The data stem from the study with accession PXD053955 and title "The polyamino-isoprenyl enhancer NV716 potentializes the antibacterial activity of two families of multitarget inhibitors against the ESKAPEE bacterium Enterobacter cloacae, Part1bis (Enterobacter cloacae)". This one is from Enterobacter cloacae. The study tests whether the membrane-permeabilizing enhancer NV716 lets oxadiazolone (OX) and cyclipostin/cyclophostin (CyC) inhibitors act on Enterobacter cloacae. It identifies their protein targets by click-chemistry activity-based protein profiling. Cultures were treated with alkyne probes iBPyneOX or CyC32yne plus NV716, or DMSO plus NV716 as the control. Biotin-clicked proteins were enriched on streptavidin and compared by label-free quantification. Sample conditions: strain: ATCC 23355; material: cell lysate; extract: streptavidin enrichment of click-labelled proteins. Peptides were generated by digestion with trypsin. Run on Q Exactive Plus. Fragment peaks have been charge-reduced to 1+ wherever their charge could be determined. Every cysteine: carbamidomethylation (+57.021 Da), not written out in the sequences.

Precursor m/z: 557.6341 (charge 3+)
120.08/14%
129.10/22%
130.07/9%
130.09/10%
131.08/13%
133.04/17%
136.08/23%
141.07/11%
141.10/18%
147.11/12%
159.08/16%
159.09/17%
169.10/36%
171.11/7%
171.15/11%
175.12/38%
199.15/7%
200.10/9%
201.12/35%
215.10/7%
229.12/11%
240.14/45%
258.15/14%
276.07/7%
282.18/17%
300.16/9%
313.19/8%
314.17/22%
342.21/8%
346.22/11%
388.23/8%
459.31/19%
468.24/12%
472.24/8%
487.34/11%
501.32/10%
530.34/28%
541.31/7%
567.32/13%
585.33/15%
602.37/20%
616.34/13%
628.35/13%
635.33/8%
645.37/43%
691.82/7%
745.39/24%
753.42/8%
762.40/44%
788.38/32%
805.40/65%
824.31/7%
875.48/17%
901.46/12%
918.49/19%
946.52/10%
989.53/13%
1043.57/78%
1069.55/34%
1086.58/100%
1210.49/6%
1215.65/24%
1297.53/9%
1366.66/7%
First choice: GTVVDIPALCDALK(carb)R
How sure: 90%
Runners-up: none
Mods: carbamylation on K14 | Formula: C71H123N21O23S | Monoisotopic mass: 1669.8821 Da | Explained intensity: 62% | Bonds covered: 12 of 14 | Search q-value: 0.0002 | Measured neutral mass: 1669.880 Da
Fragment ions: 175.12: y1, 346.22: y2, 459.31: y3, 530.34: y4, 645.37: y5, 805.40: y6, 918.49: y7, 989.53: y8, 1086.58: y9, 159.08: b2, 258.15: b3, 472.24: b5, 585.33: b6, 753.42: b8, 628.35: y5-NH3, 788.38: y6-NH3, 901.46: y7-NH3, 1069.55: y9-NH3, 141.07: b2-H2O, 240.14: b3-H2O, 567.32: b6-H2O, 131.08: a2, 141.10: int. PA-CO, 169.10: int. PA, 171.15: int. VV-CO, 199.15: int. VV, 201.12: int. TV, 215.10: int. VD, 229.12: int. DI, 276.07: int. CD, 282.18: int. IPA, 300.16: int. DAL, 314.17: int. VVD, 133.04: imm. C(cam)